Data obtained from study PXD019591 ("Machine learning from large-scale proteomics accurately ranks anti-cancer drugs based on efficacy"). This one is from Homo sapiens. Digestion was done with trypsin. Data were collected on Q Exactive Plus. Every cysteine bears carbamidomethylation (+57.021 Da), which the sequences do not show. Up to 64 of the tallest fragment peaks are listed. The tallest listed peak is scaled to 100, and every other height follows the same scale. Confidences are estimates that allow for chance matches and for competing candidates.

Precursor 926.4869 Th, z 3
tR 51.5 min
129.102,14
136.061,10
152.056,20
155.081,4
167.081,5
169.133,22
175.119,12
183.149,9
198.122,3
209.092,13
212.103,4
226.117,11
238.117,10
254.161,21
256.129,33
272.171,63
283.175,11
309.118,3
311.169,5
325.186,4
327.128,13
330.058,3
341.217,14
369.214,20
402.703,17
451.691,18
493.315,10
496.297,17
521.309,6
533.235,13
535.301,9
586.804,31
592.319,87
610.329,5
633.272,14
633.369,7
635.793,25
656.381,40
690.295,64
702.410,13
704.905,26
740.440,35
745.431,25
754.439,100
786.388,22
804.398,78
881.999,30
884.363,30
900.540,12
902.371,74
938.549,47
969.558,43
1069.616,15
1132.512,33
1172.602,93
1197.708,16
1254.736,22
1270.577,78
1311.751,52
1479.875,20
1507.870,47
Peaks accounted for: 155.081 is internal-GP | 175.119 is y1 | 212.103 is internal-GGP | 226.117 is b2-NH3 | 238.117 is internal-PSA-H2O | 254.161 is y2-H2O | 256.129 is internal-PSA | 272.171 is y2 | 311.169 is internal-GGPV | 325.186 is internal-PLGG | 369.214 is internal-PSAL | 402.703 is y8-H3PO4 2+ | 451.691 is y8 2+ | 496.297 is b4 | 521.309 is internal-PLGGPV | 535.301 is y5-H3PO4 | 586.804 is y12-H3PO4 2+ | 592.319 is y6-H3PO4 | 633.272 is y5 | 635.793 is y12 2+ | 656.381 is b13 2+ | 690.295 is y6 | 704.905 is b14 2+ | 745.431 is b15-H2O 2+ | 754.439 is b15 2+ | 804.398 is y8-H3PO4 | 881.999 is b18 2+ | 884.363 is y8-H2O | 900.540 is b8 | 902.371 is y8 | 938.549 is b19 2+ | 969.558 is b9-H2O | 1172.602 is y12-H3PO4 | 1197.708 is b11 | 1254.736 is b12 | 1270.577 is y12 | 1311.751 is b13 | 1479.875 is a15 | 1507.870 is b15
What it could be: {"NKPRPPPLSPLGGPVPSALPN[Deamidated]GPPS[Phospho]PR": "90%"}
Share of listed intensity explained: 82%
Order taken from the database: N1-R4, P5-L8, S9-L11, P16-A18, P20-N21, P23-S25